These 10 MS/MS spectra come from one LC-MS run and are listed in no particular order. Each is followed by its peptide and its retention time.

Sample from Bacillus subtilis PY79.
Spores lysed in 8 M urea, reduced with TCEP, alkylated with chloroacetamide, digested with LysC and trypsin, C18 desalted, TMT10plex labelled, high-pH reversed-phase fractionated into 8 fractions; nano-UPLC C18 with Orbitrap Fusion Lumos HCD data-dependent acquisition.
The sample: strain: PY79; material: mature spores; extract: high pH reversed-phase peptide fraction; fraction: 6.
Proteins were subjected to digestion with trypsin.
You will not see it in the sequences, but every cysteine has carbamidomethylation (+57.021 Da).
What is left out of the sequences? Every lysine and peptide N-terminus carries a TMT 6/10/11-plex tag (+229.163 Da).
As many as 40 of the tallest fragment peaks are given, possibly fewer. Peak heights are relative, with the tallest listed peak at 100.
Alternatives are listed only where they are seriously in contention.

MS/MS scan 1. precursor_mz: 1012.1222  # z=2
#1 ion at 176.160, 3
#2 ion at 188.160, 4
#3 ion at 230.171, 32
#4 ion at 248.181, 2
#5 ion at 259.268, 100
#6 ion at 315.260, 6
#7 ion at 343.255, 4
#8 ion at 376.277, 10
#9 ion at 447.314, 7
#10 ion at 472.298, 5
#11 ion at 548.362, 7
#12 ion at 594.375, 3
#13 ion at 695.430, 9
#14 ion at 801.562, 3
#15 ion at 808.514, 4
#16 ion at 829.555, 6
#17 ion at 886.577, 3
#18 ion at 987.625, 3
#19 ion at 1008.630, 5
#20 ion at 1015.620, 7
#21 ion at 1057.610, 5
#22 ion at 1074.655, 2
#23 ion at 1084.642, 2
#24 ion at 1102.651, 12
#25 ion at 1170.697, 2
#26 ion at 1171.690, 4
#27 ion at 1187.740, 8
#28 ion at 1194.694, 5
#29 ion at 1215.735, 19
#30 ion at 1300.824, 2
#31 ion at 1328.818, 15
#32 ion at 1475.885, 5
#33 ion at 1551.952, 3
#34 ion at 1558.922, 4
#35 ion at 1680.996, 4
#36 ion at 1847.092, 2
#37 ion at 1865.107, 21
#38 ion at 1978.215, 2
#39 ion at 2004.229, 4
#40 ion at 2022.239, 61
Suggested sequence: IEKGESLIFTAK
Probability: 0.99
Fragment matches:
376.277,y1
447.314,y2
548.362,y3
695.430,y4
808.514,y5
1008.630,y7
1194.694,y9
1551.952,y10
1680.996,y11
343.255,b1
472.298,b2
829.555,b3
886.577,b4
1015.620,b5
1102.651,b6
1215.735,b7
1328.818,b8
1475.885,b9
1084.642,b6-H2O
1558.922,b10-H2O
315.260,a1
801.562,a3
987.625,a5
1074.655,a6
1187.740,a7
1300.824,a8
230.171,tag ion
RT: 69.4 min

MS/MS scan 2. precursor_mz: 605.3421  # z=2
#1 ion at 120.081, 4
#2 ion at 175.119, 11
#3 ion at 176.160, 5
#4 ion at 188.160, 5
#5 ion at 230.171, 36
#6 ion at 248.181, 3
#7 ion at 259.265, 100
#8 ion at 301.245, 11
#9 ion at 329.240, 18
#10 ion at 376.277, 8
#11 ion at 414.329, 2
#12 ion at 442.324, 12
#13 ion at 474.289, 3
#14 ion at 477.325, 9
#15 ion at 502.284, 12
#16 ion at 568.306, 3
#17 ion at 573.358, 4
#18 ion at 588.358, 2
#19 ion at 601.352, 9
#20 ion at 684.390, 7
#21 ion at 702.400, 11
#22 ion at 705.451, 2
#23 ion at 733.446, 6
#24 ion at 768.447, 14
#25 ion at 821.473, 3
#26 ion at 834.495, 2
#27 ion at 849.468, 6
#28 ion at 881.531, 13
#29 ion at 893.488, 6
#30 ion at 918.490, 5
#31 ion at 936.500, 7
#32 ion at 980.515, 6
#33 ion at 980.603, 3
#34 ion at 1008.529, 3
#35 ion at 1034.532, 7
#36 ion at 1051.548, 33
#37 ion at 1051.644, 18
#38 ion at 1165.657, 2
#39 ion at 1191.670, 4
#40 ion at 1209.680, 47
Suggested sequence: SGQVTFSVR
Probability: 0.99
Fragment matches:
175.119,y1
893.488,y8
502.284,b3
601.352,b4
702.400,b5
849.468,b6
936.500,b7
684.390,b5-H2O
918.490,b7-H2O
474.289,a3
573.358,a4
821.473,a6
1209.680,prec
120.081,imm(F)
230.171,tag ion
RT: 40.2 min

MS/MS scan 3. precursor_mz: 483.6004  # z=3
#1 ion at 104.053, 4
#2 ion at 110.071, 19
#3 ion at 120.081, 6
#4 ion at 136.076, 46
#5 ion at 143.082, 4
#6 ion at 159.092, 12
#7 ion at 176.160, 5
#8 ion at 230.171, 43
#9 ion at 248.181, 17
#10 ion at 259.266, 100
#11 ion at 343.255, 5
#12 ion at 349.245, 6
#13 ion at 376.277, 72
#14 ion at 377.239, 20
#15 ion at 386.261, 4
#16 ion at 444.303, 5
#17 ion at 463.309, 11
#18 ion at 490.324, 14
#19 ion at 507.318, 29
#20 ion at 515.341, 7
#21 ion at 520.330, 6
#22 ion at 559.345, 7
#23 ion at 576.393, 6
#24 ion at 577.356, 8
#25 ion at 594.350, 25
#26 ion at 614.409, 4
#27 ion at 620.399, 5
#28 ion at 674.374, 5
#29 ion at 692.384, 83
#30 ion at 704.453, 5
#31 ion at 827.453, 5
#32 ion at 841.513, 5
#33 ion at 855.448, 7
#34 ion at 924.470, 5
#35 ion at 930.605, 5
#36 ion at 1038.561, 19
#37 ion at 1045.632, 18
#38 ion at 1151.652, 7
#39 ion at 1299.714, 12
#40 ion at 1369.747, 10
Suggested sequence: FISDYSMK
Probability: 0.99
Fragment matches:
376.277,y1
507.318,y2
594.350,y3
377.239,b1
490.324,b2
577.356,b3
692.384,b4
855.448,b5
559.345,b3-H2O
674.374,b4-H2O
924.470,b6-H2O
349.245,a1
827.453,a5
104.053,imm(M)
120.081,imm(F)
136.076,imm(Y)
230.171,tag ion
RT: 62.7 min

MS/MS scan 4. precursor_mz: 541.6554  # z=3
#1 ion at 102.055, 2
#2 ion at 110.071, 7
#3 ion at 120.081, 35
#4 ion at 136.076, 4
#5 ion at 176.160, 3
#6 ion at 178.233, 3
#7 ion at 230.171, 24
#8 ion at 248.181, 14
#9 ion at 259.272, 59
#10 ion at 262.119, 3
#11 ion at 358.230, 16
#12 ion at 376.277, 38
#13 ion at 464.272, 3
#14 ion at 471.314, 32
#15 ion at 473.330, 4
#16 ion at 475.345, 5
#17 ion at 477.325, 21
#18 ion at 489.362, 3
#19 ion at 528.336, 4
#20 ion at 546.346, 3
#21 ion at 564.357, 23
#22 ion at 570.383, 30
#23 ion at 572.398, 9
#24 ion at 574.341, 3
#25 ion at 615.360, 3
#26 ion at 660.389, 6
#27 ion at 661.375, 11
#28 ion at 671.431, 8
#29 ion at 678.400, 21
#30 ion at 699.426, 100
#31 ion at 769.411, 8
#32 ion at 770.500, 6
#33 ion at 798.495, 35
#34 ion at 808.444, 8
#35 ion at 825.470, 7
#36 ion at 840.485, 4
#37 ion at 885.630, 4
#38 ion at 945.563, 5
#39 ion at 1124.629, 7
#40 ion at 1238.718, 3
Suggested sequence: QIVEVFNSTK
Probability: 0.99
Fragment matches:
376.277,y1
477.325,y2
564.357,y3
678.400,y4
825.470,y5
358.230,b1
471.314,b2
570.383,b3
699.426,b4
798.495,b5
945.563,b6
546.346,y3-H2O
660.389,y4-H2O
661.375,y4-NH3
808.444,y5-NH3
671.431,a4
770.500,a5
262.119,int(FN)
102.055,imm(E)
120.081,imm(F)
230.171,tag ion
RT: 64.6 min

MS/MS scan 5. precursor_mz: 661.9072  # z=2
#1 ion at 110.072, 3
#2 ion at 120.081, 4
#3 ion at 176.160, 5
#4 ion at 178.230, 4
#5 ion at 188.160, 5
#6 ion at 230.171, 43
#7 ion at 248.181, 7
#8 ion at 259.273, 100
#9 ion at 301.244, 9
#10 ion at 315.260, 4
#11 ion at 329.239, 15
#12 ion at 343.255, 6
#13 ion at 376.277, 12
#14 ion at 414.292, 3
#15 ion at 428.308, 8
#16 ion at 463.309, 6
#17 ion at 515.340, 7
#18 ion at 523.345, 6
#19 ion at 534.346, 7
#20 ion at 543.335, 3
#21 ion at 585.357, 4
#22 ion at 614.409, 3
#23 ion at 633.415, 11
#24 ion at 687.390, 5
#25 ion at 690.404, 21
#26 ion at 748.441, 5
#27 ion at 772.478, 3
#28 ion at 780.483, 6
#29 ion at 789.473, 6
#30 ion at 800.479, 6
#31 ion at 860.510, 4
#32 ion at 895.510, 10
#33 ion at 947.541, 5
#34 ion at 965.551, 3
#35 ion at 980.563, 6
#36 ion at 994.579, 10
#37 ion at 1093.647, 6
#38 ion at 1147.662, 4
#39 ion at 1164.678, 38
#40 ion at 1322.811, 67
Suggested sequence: VVFDVASK
Probability: 0.99
Fragment matches:
376.277,y1
463.309,y2
534.346,y3
633.415,y4
748.441,y5
895.510,y6
994.579,y7
329.239,b1
428.308,b2
690.404,b4
789.473,b5
860.510,b6
947.541,b7
301.244,a1
1322.811,prec
120.081,imm(F)
230.171,tag ion
RT: 62.9 min

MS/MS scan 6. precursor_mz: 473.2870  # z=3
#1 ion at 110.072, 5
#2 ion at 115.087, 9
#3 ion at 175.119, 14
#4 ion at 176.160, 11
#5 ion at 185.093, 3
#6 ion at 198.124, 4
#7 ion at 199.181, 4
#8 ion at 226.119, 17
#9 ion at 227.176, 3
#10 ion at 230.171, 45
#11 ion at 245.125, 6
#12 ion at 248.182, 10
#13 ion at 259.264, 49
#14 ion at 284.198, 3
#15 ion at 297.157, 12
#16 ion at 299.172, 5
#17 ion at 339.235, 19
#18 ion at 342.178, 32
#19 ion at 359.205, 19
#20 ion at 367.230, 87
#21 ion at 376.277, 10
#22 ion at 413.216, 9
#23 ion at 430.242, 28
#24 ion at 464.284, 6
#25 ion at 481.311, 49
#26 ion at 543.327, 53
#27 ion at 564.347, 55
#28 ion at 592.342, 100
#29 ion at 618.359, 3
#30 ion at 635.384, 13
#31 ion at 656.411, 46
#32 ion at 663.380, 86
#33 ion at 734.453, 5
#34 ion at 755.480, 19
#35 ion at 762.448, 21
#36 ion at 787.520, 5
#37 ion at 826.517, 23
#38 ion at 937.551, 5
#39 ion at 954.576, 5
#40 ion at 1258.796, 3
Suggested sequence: HPQAVILAPSR
Probability: 0.99
Fragment matches:
175.119,y1
359.205,y3
430.242,y4
543.327,y5
656.411,y6
755.480,y7
826.517,y8
954.576,y9
367.230,b1
464.284,b2
592.342,b3
663.380,b4
762.448,b5
245.125,y2-NH3
342.178,y3-NH3
413.216,y4-NH3
937.551,y9-NH3
339.235,a1
564.347,a3
635.384,a4
734.453,a5
185.093,int(PS)
198.124,int(PQ-CO)
199.181,int(IL-CO)
226.119,int(PQ)
227.176,int(IL)
284.198,int(AVI)
297.157,int(PQA)
299.172,int(QAV)
110.072,imm(H)
230.171,tag ion
RT: 35.6 min

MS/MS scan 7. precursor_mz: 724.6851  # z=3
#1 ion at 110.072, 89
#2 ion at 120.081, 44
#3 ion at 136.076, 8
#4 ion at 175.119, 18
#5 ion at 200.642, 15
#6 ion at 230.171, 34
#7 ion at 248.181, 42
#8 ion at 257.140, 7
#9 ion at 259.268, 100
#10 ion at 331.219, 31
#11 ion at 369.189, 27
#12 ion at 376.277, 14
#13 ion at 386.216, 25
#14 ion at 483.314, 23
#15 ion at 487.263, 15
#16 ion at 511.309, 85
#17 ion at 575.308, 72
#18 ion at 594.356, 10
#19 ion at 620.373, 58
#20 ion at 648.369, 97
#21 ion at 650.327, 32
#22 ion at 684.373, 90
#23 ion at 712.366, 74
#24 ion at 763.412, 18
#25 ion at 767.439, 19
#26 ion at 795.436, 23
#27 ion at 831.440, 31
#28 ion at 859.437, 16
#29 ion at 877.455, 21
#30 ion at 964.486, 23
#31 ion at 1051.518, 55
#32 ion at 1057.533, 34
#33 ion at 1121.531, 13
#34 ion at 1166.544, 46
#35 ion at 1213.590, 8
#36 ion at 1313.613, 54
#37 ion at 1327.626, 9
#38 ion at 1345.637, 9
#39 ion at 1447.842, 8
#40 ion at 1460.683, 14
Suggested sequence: TPM(ox)HFFDSSNLYTPNR
Probability: 0.99
Fragment matches:
175.119,y1
386.216,y3
487.263,y4
650.327,y5
763.412,y6
877.455,y7
964.486,y8
1051.518,y9
1166.544,y10
1313.613,y11
1460.683,y12
331.219,b1
575.308,b3
712.366,b4
859.437,b5
1121.531,b7
369.189,y3-NH3
511.309,b3-CH4SO
648.369,b4-CH4SO
795.436,b5-CH4SO
1057.533,b7-CH4SO
1345.637,b10-CH4SO
684.373,a4
831.440,a5
110.072,imm(H)
120.081,imm(F)
136.076,imm(Y)
230.171,tag ion
RT: 57.5 min

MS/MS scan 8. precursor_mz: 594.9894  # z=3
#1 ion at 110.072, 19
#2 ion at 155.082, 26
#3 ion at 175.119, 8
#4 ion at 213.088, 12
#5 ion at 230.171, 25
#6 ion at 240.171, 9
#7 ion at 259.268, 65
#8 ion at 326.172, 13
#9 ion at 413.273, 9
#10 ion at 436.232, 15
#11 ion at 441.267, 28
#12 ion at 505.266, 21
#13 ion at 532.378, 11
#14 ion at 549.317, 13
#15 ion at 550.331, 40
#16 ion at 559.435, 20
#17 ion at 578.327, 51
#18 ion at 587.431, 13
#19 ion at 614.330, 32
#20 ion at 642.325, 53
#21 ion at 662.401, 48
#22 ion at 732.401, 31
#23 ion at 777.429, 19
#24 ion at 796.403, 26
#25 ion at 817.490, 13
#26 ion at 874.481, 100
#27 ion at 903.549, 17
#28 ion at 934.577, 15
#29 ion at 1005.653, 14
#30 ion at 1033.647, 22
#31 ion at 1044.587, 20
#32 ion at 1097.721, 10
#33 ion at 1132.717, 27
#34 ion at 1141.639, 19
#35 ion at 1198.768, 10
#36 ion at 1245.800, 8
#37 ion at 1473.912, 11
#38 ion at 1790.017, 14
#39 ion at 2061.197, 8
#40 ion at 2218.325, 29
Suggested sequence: M(ox)GAHPGLPDLLGFGR
Probability: 0.99
Fragment matches:
175.119,y1
436.232,y4
549.317,y5
662.401,y6
777.429,y7
874.481,y8
1044.587,y10
1141.639,y11
505.266,b3
642.325,b4
796.403,b6
441.267,b3-CH4SO
578.327,b4-CH4SO
732.401,b6-CH4SO
614.330,a4
326.172,int(LPD)
110.072,imm(H)
230.171,tag ion
RT: 74.5 min

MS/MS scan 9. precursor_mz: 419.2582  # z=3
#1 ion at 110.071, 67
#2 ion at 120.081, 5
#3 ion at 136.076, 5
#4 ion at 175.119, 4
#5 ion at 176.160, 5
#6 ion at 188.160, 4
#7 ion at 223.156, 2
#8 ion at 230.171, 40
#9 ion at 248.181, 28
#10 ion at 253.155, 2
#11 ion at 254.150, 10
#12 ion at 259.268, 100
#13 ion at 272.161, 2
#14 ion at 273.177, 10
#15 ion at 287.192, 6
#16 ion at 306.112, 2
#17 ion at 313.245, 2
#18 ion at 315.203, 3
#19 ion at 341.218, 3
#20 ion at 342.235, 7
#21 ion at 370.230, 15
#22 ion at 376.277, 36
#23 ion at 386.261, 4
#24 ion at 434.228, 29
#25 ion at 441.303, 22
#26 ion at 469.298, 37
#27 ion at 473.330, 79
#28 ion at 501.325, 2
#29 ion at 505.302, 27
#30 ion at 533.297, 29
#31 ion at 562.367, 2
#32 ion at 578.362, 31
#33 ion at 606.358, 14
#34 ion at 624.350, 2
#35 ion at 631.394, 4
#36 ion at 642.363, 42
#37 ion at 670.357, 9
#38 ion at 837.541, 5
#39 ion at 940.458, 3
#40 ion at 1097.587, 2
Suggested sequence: GM(ox)VHIPK
Probability: 0.99
Fragment matches:
376.277,y1
473.330,y2
287.192,b1
434.228,b2
533.297,b3
670.357,b4
370.230,b2-CH4SO
469.298,b3-CH4SO
606.358,b4-CH4SO
505.302,a3
642.363,a4
110.071,imm(H)
230.171,tag ion
RT: 35.4 min

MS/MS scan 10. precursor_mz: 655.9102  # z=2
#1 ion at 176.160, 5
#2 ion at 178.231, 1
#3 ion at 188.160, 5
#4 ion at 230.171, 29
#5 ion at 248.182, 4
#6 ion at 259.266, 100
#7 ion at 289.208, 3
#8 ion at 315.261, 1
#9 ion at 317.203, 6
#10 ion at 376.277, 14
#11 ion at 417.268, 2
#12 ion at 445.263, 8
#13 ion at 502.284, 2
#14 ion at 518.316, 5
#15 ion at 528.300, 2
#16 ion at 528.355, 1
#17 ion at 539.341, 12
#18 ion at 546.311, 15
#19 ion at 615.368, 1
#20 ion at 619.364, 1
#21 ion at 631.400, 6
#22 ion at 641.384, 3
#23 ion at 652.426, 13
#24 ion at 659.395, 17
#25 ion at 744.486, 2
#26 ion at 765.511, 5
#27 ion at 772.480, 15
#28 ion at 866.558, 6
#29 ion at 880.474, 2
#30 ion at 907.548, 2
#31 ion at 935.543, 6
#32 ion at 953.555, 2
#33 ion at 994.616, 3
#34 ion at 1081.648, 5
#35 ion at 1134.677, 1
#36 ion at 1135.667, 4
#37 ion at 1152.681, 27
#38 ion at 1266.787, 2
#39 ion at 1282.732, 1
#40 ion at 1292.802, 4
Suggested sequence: SQTILYK
Probability: 0.99
Fragment matches:
376.277,y1
539.341,y2
652.426,y3
765.511,y4
866.558,y5
994.616,y6
317.203,b1
445.263,b2
546.311,b3
659.395,b4
772.480,b5
935.543,b6
528.300,b3-H2O
641.384,b4-H2O
289.208,a1
417.268,a2
518.316,a3
631.400,a4
744.486,a5
907.548,a6
230.171,tag ion
RT: 45.9 min